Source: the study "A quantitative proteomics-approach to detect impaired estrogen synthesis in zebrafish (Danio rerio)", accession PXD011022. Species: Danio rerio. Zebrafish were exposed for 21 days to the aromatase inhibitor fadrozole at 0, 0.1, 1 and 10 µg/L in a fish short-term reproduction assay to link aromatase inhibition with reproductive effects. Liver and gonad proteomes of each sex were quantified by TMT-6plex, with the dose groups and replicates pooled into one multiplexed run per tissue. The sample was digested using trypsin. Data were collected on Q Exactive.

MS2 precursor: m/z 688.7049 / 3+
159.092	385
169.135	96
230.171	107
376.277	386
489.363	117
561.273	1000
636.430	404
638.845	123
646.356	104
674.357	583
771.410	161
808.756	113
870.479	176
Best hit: [+229.1629]-TDDIPVWDQEFLK[+229.1629]
Probability correct: 99%
Competing matches: none in contention
Modified residues: a TMT 6/10/11-plex tag on the N-terminus and a TMT 6/10/11-plex tag on K13; Chemical formula: C90[13C]8H148N18[15N]2O28; Theoretical neutral mass: 2063.0981 Da; Precursor mass error: -2.5 ppm; Explained intensity: 92%; Backbone bonds with an ion: 7 of 12; Species: Danio rerio; Measured neutral mass: 2063.093 Da; Order not shown by the fragments: T1-D3, W7-E10
Fragment ions:
561.273: b3
674.357: b4
636.430: y3
376.277: y1
159.092: immonium W
870.479: b6
771.410: b5
638.845: y8-NH3++
489.363: y2
230.171: whole tag